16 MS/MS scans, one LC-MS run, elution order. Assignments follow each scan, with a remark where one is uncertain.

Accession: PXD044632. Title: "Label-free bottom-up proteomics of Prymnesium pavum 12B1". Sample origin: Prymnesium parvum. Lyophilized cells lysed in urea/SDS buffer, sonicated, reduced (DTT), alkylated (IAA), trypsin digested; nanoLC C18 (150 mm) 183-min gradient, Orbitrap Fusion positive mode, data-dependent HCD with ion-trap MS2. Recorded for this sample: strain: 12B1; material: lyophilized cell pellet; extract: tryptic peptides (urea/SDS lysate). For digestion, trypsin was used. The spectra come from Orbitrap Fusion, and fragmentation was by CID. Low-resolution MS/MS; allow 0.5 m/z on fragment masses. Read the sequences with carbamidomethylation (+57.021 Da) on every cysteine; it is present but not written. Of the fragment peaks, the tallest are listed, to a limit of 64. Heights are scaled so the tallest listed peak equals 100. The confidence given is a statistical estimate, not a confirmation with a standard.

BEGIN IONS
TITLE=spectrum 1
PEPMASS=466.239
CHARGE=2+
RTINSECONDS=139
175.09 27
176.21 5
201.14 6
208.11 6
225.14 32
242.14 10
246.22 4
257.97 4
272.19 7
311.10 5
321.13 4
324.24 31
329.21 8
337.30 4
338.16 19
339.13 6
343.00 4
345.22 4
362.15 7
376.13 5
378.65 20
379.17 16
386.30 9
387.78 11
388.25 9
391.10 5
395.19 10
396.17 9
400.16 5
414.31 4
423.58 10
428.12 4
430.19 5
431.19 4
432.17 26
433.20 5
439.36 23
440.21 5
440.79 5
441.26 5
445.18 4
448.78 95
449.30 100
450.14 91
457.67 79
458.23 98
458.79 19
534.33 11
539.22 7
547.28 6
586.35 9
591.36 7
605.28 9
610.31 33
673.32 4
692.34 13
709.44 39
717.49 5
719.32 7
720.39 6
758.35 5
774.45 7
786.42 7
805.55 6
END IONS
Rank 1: no confident match
Precursor neutral mass: 930.463 Da

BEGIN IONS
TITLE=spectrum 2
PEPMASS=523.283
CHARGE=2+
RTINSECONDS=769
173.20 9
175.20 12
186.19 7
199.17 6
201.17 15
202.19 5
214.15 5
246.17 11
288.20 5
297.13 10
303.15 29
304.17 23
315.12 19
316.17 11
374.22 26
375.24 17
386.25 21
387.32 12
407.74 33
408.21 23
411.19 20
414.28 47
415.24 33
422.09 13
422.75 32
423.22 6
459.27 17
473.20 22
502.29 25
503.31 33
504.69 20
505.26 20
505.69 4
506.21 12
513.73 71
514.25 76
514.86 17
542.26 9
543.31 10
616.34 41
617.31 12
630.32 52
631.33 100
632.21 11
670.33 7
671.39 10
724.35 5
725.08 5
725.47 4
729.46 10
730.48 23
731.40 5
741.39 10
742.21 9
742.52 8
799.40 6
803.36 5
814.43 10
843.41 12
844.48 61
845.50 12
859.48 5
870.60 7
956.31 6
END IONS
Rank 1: no reliable match
Precursor neutral mass: 1044.551 Da

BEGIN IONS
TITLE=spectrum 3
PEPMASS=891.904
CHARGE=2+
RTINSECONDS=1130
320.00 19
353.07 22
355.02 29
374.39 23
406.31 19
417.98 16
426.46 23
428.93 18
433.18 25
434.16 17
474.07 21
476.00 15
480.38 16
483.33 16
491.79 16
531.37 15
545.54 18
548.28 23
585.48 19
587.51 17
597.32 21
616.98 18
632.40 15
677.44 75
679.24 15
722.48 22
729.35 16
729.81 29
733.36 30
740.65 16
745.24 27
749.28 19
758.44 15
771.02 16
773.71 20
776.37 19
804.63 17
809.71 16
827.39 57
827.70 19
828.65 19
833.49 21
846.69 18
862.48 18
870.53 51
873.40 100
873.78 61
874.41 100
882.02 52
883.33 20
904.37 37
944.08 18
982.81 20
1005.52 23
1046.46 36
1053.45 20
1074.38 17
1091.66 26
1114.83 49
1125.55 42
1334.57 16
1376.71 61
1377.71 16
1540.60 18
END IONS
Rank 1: not identified
Precursor neutral mass: 1781.793 Da

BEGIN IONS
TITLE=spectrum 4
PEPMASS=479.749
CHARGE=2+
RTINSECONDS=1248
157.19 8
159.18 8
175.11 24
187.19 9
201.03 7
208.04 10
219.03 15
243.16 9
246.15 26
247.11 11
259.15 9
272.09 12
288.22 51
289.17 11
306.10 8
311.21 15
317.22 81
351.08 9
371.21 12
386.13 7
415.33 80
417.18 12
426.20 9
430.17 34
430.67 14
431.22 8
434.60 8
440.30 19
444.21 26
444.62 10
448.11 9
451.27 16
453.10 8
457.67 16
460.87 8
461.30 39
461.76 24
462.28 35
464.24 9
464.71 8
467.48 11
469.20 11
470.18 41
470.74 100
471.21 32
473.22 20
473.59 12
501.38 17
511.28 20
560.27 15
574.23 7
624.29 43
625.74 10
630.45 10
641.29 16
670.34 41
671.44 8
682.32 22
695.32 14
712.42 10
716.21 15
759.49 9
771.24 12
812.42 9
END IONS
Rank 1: EQAEAIAAR
Est. probability: 90%
Also possible: AEQEALAAR - 5%
More than one peptide fits the precursor and some of the fragments.
Formula: C39H67N13O15
Monoisotopic mass: 957.4880 Da
Species: Prymnesium parvum
Precursor neutral mass: 957.483 Da
What each peak is (top candidate): y1-H2O at 157.19, y1 at 175.11, y2 at 246.15, b3-H2O at 311.21, y3 at 317.22, y8²⁺ at 415.33, y4 at 430.17, precursor-H2O²⁺ at 470.74, y5 at 501.38, b5-H2O at 511.28, b6-H2O at 624.29, y6 at 630.45, b7-H2O at 695.32, y8-NH3 at 812.42

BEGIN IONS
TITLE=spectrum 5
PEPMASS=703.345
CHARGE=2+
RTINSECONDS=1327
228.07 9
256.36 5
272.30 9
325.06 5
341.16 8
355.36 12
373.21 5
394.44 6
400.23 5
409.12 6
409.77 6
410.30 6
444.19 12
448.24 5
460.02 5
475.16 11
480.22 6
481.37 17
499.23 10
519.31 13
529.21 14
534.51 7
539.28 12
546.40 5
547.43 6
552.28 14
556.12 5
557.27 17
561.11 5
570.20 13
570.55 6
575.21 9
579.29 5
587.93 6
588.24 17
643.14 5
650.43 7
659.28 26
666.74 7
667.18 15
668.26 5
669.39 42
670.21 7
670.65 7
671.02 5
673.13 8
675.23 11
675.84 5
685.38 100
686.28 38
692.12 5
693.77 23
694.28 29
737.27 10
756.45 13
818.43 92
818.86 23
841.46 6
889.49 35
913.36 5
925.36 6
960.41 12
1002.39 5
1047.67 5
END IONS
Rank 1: no peptide assigned
Precursor neutral mass: 1404.675 Da

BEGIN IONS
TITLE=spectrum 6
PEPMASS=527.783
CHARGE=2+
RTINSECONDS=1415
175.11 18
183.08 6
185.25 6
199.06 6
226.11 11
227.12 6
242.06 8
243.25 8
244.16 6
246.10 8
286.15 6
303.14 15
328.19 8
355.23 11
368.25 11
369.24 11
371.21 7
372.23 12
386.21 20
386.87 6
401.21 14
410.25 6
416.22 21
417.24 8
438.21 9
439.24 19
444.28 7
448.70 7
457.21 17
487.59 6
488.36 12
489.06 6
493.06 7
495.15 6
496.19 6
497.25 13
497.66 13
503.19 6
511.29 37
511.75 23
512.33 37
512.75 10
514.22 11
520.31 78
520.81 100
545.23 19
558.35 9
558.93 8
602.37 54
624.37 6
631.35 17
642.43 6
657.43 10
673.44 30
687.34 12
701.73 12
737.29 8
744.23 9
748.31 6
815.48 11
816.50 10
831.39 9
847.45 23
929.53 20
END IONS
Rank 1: AAPEQQIAAR
Est. probability: 70%
Precursor neutral mass: 1053.551 Da
What each peak is: y1 at 175.11, y2 at 246.10, b5 at 497.25, y5 at 558.35, y7 at 815.48

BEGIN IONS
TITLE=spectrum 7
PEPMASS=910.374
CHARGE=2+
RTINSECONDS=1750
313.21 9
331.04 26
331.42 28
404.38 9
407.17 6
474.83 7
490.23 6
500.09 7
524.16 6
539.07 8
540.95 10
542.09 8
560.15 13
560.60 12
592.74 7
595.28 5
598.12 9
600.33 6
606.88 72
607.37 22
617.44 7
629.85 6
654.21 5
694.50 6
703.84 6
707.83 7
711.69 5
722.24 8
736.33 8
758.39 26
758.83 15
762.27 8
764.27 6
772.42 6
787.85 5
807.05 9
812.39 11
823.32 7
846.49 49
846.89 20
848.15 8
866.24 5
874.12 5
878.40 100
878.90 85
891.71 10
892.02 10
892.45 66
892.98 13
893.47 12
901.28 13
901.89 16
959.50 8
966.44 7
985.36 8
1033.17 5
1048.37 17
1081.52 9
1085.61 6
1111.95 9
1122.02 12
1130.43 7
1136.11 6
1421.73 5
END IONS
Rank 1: (ac)-M(ox)DTSDNPTGAPDNDRR
Est. probability: 90%
Formula: C69H110N24O32S
Monoisotopic mass: 1818.7439 Da
Species: Prymnesium parvum
Precursor neutral mass: 1818.733 Da
What each peak is: y2-H2O at 313.21, y2 at 331.42, y10-H2O²⁺ at 540.95, y4 at 560.15, y11²⁺ at 606.88, y13²⁺ at 707.83, b6 at 722.24, y14²⁺ at 758.39, y6 at 772.42, y15-H2O²⁺ at 807.05, precursor-H2O²⁺ at 901.28, b9-H2O at 959.50, b10 at 1048.37, y10-NH3 at 1081.52

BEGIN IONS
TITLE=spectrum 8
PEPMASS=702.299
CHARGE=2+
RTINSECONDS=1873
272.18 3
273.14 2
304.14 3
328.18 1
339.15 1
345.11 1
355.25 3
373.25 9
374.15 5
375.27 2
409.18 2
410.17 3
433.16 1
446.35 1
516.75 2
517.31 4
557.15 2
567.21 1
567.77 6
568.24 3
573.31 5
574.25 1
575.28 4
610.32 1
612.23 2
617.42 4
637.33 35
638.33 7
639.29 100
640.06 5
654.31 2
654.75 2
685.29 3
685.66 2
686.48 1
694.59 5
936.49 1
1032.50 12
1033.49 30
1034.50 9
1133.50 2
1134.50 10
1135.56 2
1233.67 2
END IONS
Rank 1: not identified
Precursor neutral mass: 1402.583 Da

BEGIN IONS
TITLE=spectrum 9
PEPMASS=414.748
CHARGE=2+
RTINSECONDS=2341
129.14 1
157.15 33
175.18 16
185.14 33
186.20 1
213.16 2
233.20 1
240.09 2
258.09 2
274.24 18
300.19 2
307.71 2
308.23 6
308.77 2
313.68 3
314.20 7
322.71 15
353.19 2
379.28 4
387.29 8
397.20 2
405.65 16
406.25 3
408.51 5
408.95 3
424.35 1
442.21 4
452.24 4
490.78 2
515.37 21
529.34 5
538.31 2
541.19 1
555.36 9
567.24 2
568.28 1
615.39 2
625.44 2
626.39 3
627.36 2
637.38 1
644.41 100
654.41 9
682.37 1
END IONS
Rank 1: AIEQIVR
Est. probability: 90%
Formula: C36H65N11O11
Monoisotopic mass: 827.4865 Da
Precursor neutral mass: 827.481 Da
What each peak is: a2 or y1-H2O at 157.15, y1 at 175.18, b2 at 185.14, y2 at 274.24, y5-H2O²⁺ at 313.68, b3 at 314.20, y5²⁺ at 322.71, y6²⁺ at 379.28, y3 at 387.29, precursor-H2O²⁺ at 405.65, b4 at 442.21, y4 at 515.37, b5-NH3 at 538.31, b5 at 555.36, y5 at 644.41, b6 at 654.41

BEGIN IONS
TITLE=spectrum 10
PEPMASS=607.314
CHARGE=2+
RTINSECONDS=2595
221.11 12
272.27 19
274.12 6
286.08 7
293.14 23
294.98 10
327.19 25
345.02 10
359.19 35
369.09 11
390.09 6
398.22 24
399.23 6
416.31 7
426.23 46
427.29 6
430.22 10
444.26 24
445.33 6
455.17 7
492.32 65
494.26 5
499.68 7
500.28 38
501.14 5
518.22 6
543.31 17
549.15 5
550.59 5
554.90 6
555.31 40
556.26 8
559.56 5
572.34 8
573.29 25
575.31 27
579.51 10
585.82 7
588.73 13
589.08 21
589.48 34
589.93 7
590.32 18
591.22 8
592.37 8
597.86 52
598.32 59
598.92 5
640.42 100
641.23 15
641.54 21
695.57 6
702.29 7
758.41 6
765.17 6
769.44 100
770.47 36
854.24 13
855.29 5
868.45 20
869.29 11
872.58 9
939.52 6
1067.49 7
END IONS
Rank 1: none found
Precursor neutral mass: 1212.613 Da

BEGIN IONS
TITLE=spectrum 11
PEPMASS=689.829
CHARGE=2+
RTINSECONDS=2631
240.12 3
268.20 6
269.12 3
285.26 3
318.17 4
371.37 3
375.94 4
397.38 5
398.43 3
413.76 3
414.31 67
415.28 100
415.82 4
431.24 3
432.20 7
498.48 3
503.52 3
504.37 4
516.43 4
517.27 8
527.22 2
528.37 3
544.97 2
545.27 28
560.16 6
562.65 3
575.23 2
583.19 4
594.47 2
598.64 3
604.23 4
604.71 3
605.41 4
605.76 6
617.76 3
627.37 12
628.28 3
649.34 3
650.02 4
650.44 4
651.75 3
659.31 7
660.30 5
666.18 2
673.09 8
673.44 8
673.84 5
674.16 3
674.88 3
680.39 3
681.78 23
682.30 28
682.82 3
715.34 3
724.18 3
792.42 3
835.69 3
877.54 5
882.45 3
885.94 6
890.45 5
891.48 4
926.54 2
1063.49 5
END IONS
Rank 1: no peptide assigned
Precursor neutral mass: 1377.643 Da

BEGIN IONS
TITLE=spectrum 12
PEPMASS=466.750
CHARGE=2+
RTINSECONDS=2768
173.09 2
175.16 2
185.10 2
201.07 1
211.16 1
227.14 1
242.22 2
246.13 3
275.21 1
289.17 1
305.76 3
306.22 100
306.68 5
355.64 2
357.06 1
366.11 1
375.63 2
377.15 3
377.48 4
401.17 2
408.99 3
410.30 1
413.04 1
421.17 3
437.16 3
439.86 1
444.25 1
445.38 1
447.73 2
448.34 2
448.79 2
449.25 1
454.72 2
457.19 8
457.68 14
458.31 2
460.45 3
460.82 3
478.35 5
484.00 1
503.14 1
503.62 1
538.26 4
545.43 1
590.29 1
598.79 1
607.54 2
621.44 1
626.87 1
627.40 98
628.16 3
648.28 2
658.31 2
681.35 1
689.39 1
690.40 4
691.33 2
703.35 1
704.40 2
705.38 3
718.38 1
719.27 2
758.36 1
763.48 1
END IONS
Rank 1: no peptide assigned
Precursor neutral mass: 931.485 Da

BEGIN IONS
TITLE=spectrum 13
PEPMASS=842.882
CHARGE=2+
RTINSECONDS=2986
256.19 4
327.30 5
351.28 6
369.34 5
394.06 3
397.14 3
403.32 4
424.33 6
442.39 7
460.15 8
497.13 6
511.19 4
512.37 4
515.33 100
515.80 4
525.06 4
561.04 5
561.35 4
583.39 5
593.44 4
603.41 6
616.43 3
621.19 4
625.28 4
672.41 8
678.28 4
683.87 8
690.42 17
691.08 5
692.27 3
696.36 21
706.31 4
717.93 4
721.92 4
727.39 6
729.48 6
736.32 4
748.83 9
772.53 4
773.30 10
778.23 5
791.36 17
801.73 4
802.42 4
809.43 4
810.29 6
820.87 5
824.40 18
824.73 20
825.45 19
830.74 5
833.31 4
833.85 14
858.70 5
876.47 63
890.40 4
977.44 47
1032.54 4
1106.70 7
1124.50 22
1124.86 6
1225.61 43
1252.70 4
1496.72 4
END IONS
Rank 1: unassigned
Precursor neutral mass: 1683.749 Da

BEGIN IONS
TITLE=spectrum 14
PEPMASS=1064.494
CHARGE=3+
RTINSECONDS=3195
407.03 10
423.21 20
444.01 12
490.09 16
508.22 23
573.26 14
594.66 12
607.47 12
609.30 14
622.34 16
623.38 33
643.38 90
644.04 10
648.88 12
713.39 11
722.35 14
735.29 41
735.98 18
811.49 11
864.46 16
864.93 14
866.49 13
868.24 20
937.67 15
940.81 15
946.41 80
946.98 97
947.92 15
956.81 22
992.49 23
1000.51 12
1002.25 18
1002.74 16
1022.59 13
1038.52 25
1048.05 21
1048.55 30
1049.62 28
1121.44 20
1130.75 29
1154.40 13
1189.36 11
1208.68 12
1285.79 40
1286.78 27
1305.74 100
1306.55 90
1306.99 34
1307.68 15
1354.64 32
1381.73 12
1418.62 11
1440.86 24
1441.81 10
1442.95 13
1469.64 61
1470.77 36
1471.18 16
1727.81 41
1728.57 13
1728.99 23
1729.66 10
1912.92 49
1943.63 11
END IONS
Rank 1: no confident match
Precursor neutral mass: 3190.460 Da

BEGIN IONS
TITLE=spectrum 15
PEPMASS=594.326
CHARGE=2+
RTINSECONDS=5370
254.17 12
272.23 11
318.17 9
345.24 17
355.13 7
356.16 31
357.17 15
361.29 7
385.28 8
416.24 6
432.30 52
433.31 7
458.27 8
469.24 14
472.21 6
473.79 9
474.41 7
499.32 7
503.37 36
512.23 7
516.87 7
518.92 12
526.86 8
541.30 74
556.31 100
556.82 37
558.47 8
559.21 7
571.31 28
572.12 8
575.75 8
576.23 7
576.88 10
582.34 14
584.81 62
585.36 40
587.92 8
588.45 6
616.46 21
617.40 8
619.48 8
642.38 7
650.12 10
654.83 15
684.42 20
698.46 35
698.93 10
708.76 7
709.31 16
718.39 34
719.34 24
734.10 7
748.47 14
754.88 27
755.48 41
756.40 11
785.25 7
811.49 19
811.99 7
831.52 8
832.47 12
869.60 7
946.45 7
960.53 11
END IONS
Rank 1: no reliable match
Precursor neutral mass: 1186.637 Da

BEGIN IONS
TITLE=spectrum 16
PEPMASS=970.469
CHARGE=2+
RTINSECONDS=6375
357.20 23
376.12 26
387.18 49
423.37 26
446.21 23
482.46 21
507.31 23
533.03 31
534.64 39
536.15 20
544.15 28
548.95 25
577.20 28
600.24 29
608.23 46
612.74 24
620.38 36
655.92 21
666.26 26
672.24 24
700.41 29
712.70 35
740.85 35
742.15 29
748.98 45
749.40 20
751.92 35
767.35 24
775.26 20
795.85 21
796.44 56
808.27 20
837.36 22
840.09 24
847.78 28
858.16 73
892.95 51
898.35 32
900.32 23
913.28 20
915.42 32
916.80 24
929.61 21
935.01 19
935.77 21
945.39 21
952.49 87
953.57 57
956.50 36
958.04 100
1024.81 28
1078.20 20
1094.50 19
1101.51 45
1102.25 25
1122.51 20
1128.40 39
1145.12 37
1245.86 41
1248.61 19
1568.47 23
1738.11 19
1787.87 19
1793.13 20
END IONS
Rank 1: no reliable match
Precursor neutral mass: 1938.923 Da